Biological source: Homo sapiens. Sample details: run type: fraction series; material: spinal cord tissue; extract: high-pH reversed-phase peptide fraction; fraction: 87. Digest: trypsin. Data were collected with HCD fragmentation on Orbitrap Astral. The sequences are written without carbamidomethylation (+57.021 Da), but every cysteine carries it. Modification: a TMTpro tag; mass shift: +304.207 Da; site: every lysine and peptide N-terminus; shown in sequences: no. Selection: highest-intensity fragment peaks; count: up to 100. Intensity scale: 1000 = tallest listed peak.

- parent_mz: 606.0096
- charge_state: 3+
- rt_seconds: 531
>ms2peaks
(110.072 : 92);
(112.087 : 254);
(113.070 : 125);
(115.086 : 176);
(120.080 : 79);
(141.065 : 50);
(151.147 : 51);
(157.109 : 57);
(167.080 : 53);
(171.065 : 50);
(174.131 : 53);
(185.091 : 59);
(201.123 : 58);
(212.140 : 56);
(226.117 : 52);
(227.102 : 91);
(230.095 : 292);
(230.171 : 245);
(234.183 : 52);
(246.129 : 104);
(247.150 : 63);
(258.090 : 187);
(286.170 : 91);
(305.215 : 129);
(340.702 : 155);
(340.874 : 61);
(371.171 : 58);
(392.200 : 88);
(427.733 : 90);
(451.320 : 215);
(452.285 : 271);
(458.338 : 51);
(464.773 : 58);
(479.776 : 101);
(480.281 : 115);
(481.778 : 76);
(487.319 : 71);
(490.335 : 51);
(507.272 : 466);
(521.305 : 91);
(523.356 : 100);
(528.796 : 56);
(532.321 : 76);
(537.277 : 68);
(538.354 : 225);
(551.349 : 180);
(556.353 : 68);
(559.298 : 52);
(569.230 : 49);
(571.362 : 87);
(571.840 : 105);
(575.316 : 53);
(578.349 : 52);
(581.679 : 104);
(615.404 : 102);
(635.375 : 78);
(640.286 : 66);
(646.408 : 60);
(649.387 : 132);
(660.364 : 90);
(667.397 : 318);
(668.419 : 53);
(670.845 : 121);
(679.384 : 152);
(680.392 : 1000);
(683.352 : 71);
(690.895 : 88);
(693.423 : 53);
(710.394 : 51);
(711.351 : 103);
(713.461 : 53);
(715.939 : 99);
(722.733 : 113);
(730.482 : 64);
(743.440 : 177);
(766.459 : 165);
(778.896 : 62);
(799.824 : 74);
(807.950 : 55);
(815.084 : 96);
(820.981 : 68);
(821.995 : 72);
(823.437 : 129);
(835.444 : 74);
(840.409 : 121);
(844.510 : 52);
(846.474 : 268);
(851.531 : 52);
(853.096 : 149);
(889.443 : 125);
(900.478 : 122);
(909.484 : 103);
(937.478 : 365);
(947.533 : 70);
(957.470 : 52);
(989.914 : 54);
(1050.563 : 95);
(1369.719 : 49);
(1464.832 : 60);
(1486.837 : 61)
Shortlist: {"FVEPCIVESK": 0.99}
Modifications: only the fixed ones; Formula: C70[13C]14H136N14[15N]4O23S; Monoisotopic mass: 1815.0098 Da; Precursor mass error: -1.5 ppm; Matched intensity: 29%; Taxon: Homo sapiens; Neutral mass: 1815.007 Da
Annotation:
* 680.39 = b3+
* 937.48 = b5+
* 667.40 = y3+
* 452.29 = b1+
* 538.35 = y2+
* 451.32 = y1+
* 551.35 = b2+
* 766.46 = y4+
* 649.39 = y3-H2O+
* 305.22 = tag ion
* 909.48 = a5+
* 523.36 = a2+
* 1050.56 = b6+
* 120.08 = immonium F